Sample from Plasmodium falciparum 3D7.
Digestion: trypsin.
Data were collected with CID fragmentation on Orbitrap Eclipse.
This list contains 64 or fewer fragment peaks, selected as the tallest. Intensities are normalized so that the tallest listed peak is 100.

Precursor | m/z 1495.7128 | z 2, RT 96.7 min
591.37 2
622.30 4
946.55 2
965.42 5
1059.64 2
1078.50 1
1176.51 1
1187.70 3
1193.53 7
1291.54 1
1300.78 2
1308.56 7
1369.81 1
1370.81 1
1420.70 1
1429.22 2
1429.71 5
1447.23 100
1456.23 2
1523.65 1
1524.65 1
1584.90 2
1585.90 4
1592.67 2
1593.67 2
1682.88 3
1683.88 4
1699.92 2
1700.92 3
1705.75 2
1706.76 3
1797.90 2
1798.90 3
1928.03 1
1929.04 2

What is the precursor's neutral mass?
That works out to 2989.411 Da: (m/z − 1.00728) × 2.

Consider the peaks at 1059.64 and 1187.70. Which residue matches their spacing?
gap=128.06; residue=glutamine (Q); residue mass=128.06

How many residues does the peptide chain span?
21 residues.

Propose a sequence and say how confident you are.
* [+229.1629]-NYDNNDLDDTNS[+79.9663]IQLNQISQK[+229.1629] [98%]

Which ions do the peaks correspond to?
591.37 [y3], 622.30 [b3], 946.55 [y6], 965.42 [b6], 1059.64 [y7], 1078.50 [b7], 1176.51 [b8-NH3], 1187.70 [y8], 1193.53 [b8], 1291.54 [b9-NH3], 1300.78 [y9], 1308.56 [b9], 1369.81 [y10-H3PO4], 1370.81 [y10-H3PO4 isotope], 1523.65 [b11], 1524.65 [b11 isotope], 1584.90 [y12-H3PO4], 1585.90 [y12-H3PO4 isotope], 1592.67 [b12-H3PO4], 1593.67 [b12-H3PO4 isotope], 1682.88 [y12], 1683.88 [y12 isotope], 1699.92 [y13-H3PO4], 1700.92 [y13-H3PO4 isotope], 1705.75 [b13-H3PO4], 1706.76 [b13-H3PO4 isotope], 1797.90 [y13], 1798.90 [y13 isotope], 1928.03 [y15-H3PO4], 1929.04 [y15-H3PO4 isotope]

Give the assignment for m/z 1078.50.
The signal at m/z 1078.50 corresponds to b7, namely the first 7 residues (NYDNNDL), charge 1+.

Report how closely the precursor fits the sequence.
The calculated value is m/z 1495.7109, and the resulting error is +1.3 ppm.

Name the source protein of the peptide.
Uncharacterized protein (PF3D7_1036900, A0A143ZYL5), residues 1111 to 1131.

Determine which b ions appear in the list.
b3, b6, b7, b8, b9 and b11.